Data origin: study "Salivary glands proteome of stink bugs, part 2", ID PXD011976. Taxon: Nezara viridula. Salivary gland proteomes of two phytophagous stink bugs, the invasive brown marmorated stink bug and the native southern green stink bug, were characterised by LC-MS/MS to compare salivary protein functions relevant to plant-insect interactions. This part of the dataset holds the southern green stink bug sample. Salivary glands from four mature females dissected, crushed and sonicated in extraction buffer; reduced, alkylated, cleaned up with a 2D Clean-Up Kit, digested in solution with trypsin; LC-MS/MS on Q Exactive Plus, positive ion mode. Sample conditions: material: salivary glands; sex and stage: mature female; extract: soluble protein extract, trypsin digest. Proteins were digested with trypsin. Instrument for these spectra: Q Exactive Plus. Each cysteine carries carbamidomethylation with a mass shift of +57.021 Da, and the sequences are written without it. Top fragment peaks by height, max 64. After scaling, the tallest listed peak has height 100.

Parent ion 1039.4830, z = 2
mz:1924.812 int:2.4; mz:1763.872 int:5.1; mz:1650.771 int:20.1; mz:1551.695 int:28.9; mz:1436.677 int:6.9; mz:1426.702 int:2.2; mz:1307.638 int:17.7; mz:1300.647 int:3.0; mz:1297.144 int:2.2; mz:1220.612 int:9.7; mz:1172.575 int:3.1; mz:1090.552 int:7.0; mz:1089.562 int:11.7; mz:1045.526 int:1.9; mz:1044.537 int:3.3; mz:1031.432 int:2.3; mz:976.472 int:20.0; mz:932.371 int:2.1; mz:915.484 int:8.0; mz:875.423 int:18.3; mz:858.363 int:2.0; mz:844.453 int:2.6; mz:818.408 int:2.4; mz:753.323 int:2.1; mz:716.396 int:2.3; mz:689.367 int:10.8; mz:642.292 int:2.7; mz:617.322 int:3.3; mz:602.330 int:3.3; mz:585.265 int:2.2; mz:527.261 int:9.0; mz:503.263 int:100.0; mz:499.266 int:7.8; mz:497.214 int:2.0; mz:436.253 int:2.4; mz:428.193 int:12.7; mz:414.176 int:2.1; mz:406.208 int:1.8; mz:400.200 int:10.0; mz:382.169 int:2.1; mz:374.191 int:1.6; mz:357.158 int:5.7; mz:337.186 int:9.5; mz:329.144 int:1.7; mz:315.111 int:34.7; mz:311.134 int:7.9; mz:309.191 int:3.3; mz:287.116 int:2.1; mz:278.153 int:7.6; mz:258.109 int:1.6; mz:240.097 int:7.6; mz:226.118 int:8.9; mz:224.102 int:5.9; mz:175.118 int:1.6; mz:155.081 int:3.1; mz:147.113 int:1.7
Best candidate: GPCIVDESMLTGESVPQMK
ID confidence: near certain, 99%
Modifications: only the fixed ones
Formula: C86H144N22O31S3
Theoretical neutral mass: 2076.9530 Da
Share of listed intensity explained: 80%
Cleavages seen: 17 of 18
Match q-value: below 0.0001
Protein's organism: Nezara viridula
Measured neutral mass: 2076.951 Da
Matched peaks: y1 147.113, b2 155.081, internal PQ 226.118, y2 278.153, a3 287.116, b3 315.111, internal PQM 357.158, a4 400.200, y3 406.208, b4 428.193, a5 499.266, y4 503.263, b5 527.261, internal PCIVD 585.265, y5 602.330, b6 642.292, y6 689.367, b7-H2O 753.323, y7 818.408, b8 858.363, y8 875.423, y9 976.472, y10 1089.562, y11 1220.612, y12 1307.638, y13 1436.677, y14 1551.695, y15 1650.771, y16 1763.872